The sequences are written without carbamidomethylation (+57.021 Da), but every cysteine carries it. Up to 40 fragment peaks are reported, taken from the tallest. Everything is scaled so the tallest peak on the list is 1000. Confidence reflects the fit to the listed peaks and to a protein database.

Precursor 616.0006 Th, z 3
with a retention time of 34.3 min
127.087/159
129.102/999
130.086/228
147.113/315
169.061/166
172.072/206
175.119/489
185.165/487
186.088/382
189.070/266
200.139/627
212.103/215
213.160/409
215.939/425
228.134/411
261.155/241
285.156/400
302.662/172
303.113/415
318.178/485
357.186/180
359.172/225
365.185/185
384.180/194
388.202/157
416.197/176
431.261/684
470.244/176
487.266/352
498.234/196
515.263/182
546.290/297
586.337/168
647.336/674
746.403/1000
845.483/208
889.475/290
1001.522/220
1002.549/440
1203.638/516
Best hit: MGNLVKPNFVVTDLGGGK
Estimated confidence: near certain
Competing matches: none
Elemental formula: C82H136N22O24S
Calculated monoisotopic mass: 1844.9819 Da
Error: -1.0 ppm
Bond coverage: 13 of 17
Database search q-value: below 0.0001
From protein: FABP1 (EmuJ_000550000, A0A068Y4R3)
Location: 32-49
Species: Echinococcus multilocularis
Observed mass: 1844.980 Da
Peak labels:
746.403  y8
129.102  y1-H2O
431.261  y5
647.336  y7
200.139  int. NL-CO
1203.638  y12
185.165  int. LV-CO
318.178  y4
303.113  b3
228.134  int. NL
213.160  int. LV
285.156  int. GNL
487.266  int. KPNF
147.113  y1
546.290  y6
189.070  b2
261.155  y3
130.086  y1-NH3
359.172  int. PNF
1001.522  b9
212.103  int. PN
845.483  y9
172.072  int. GN
498.234  b5-NH3
515.263  b5
416.197  b4
388.202  a4

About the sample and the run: Organism(s): Echinococcus multilocularis. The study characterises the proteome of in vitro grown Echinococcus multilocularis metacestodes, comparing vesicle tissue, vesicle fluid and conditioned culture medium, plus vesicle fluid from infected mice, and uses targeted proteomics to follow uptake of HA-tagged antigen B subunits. Experimental condition: material: metacestode vesicle tissue; method: nanoLC C18, Q Exactive, data-dependent label-free. enzyme=trypsin. Peptide fragmentation: HCD.